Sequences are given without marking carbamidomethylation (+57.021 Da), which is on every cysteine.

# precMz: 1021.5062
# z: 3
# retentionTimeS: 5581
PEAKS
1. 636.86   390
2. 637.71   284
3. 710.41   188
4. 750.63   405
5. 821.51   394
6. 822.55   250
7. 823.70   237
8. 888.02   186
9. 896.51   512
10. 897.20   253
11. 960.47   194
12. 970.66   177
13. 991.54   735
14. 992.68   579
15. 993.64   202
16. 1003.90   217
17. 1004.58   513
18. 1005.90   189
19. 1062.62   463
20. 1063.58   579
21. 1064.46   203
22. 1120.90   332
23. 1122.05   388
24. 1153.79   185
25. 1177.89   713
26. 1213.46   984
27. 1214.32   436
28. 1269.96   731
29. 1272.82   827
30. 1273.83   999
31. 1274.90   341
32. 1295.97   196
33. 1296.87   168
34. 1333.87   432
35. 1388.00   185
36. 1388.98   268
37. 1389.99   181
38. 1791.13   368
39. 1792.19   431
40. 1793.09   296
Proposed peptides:
1. GPDGAQLALDSQLGSGSVDPLAGLAYQHFR + a sodium ion in place of a proton (+21.982 Da) (site open) (prob. 0.40)
Precursor neutral mass: 3061.497 Da
Peak assignments:
y11(2+) 636.86
b8 710.41
y5 750.63
y6 821.51
y6 13C 822.55
y17(2+) 888.02
b10 960.47
y8 991.54
y8 13C 992.68
y9 1062.62
y21(2+) 1120.90
b24(2+) 1122.05
y11 1272.82
y12 1388.00
b19 1791.13
b19 13C 1792.19

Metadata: Sample organism: Myxococcus xanthus DK 1622. Sample details: strain: DK1622; material: colony cells from interaction zone; medium: CTT agar (1.5%); pairing: wild type with wild type (non-boundary); genotype: wild type. The protein sample was treated with trypsin for digestion. The spectra come from LTQ Orbitrap Velos, and fragmentation was by CID. Fragment tolerance: 0.5 m/z.